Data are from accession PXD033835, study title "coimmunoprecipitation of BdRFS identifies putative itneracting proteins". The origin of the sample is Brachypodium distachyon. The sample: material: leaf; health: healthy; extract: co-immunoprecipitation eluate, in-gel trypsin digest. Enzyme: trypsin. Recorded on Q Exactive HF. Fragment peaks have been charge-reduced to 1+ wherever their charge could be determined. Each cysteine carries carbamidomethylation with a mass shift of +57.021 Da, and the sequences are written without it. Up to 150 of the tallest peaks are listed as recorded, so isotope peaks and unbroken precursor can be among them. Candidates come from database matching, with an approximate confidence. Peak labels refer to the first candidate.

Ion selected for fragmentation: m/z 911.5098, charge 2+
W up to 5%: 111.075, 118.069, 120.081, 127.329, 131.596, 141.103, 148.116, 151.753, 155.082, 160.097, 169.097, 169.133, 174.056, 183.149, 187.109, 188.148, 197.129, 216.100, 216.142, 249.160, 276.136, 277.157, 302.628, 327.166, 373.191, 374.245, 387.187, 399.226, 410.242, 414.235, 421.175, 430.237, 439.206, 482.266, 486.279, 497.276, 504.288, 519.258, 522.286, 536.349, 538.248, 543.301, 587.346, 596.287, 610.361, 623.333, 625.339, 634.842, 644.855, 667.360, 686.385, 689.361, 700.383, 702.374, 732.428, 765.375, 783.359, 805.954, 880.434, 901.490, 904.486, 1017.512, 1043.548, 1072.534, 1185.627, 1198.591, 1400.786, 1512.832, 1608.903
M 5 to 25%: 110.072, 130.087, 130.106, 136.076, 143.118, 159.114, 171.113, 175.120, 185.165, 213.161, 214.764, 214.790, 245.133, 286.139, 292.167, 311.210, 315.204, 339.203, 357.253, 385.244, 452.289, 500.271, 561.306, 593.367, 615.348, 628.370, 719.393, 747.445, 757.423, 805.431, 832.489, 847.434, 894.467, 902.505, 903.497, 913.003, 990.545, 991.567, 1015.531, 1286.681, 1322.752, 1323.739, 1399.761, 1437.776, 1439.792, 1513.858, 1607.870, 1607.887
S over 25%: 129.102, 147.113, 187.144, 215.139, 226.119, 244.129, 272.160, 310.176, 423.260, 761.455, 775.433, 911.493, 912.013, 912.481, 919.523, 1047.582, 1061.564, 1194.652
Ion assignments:
147.113 y1 +K
310.176 y2 +Y
423.260 y3 +I
536.349 y4 +I
593.367 y5 +G
761.455 y7 +PA
832.489 y8 +A
919.523 y9 +S
1047.582 y11 +GA
1194.652 y12 +F
1322.752 y13 +K
1437.776 y14 +D
719.393 y14^2+
1607.887 y16 +GI
215.139 b2 +TI
272.160 b3 +G
385.244 b4 +I
500.271 b5 +D
628.370 b6 +K
775.433 b7 +F
903.497 b9 +GA
1061.564 b11 +SA
1286.681 b14 +PAG
1399.761 b15 +I
700.383 b15^2+
1512.832 b16 +I
129.102 y1-H2O
130.087 y1-NH3
292.167 y2-H2O
197.129 b2-H2O
482.266 b5-H2O
610.361 b6-H2O
757.423 b7-H2O
1043.548 b11-H2O
522.286 b11-H2O^2+
634.842 b14-H2O^2+
187.144 a2
357.253 a4
747.445 a7
902.505 parent-H2O^2+
141.103 int(AP-CO)
143.118 int(IG-CO)
169.097 int(AP)
171.113 int(IG)
216.100 int(GAS)
226.119 int(PAG)
244.129 int(DK)
249.160 int(IY-CO)
276.136 int(FGA)
277.157 int(IY)
286.139 int(GID)
327.166 int(ASAP)
339.203 int(PAGI)
399.226 int(IGID)
414.235 int(GIDK)
452.289 int(PAGII)
615.348 int(PAGIIY)
120.081 immonium F
136.076 immonium Y
130.106 y1-H2O isotope
148.116 y1 isotope
188.148 a2 isotope
216.142 b2 isotope
245.133 int(DK) isotope
1608.903 y16 isotope
Shortlist: {"TIGIDKFGASAPAGIIYK": 0.99}
Monoisotopic mass: 1821.0036 Da
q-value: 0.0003
Species: Brachypodium distachyon
Observed mass: 1821.005 Da
Stretches of unproven order: T1-I2, G8-A9, P12-A13